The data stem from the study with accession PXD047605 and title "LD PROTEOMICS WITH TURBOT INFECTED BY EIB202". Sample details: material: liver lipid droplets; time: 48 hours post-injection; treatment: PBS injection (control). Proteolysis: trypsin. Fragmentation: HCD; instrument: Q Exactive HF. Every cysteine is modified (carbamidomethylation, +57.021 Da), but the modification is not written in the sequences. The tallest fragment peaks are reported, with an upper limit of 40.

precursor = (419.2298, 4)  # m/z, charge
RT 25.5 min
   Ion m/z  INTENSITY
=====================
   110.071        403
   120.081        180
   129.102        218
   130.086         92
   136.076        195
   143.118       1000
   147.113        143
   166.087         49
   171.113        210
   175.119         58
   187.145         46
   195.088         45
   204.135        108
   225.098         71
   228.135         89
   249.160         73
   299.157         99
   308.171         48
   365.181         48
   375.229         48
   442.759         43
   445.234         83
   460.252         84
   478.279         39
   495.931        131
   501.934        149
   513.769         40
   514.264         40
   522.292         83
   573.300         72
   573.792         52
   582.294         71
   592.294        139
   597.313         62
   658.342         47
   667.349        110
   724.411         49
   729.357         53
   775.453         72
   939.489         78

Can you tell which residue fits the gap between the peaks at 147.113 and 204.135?
The spacing of 57.022 matches glycine (G), whose residue mass is 57.021.

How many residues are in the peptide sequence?
It contains 17 residues.

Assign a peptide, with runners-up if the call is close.
GLGLGLHSPLHTGTEGK - confident

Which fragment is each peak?
147.11 (y1+), 204.14 (y2+), 592.29 (y6+), 729.36 (y7+), 365.18 (y7++), 939.49 (y9+), 513.77 (y10++), 582.29 (y11++), 667.35 (y13++), 445.23 (y13+++), 501.93 (y15+++), 171.11 (b2+), 228.14 (b3+), 129.10 (y1-H2O+), 130.09 (y1-NH3+), 658.34 (y13-H2O++), 143.12 (a2+), 225.10 (int HS), 308.17 (int GLH), 110.07 (immonium H)